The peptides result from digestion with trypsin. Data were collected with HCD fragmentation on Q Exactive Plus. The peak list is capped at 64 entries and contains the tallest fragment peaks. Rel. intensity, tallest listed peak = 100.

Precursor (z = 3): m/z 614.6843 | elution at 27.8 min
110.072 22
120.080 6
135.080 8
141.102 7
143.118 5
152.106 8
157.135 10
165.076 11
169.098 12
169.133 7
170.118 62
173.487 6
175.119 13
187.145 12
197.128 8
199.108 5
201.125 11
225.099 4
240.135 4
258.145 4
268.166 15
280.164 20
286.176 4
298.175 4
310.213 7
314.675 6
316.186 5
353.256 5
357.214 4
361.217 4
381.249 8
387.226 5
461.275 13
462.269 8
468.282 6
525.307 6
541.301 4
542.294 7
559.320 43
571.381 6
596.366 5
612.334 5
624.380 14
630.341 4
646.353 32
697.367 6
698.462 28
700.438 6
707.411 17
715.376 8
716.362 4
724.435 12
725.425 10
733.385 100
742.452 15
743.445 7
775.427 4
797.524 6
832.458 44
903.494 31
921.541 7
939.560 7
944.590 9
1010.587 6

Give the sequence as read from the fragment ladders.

Given a precursor m/z of 614.6843 and a charge of 3+, the neutral mass equals 1841.031 Da.

Reading the y ions from the C-terminus, with water plus a proton (19.018) as the start:
y1 175.119: +156.101 = R
y(n) 361.217: +186.098 = a gap (could be W, or S + V, in either order)
y(n) 462.269: +101.052 = T
y(n) 559.320: +97.051 = P
y(n) 646.353: +87.033 = S
y(n) 733.385: +87.032 = S
y(n) 832.458: +99.073 = V
y(n) 903.494: +71.036 = A
From the end of the y ladder to the whole peptide (MH+): 938.54 = a gap of unknown composition

From the N-terminus, the b series, with one proton (1.007) as its origin:
b2 169.098: +168.091 = a gap (could be A + P, in either order)
b3 268.166: +99.068 = V
b4 381.249: +113.083 = L/I
b5 468.282: +87.033 = S
b6 525.307: +57.025 = G
b7 624.380: +99.073 = V
b8 725.425: +101.045 = T
b(n) 939.560: +214.135 = a gap (could be L/I + T, in either order)
b(n) 1010.587: +71.027 = A

What the steps support is [168.091]VLSGVT[214.135]AVSSPT[186.098]R; they leave the rest open. Any L could be I.

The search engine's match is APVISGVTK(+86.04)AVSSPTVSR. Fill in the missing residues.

The gap of 168.091 is AP, calculated 168.090.
The gap of 214.135 is K(+86.04), calculated 214.132.
The gap of 186.098 is VS, calculated 186.100.
Its calculated mass is 1841.026 Da, and the precursor gives 1841.031.

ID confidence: 90%
Ions assigned:
141.102	a2
169.098	b2
169.133	internal PV-CO
175.119	y1
197.128	internal PV
199.108	internal PT
201.125	internal IS
240.135	internal ISG-H2O
258.145	internal ISG
268.166	b3
280.164	y5 2+
286.176	internal K(+86.04)A
298.175	internal PTV
310.213	internal PVI
314.675	y6-H2O 2+
316.186	internal TK(+86.04)
353.256	a4
357.214	internal VISG
361.217	y3
381.249	b4
387.226	internal TK(+86.04)A
461.275	b9-H2O 2+
462.269	y4
468.282	b5
525.307	b6
542.294	y5-NH3
559.320	y5
624.380	b7
646.353	y6
707.411	b8-H2O
715.376	y7-H2O
716.362	y7-NH3
725.425	b8
733.385	y7
832.458	y8
903.494	y9
921.541	b9-H2O
939.560	b9
1010.587	b10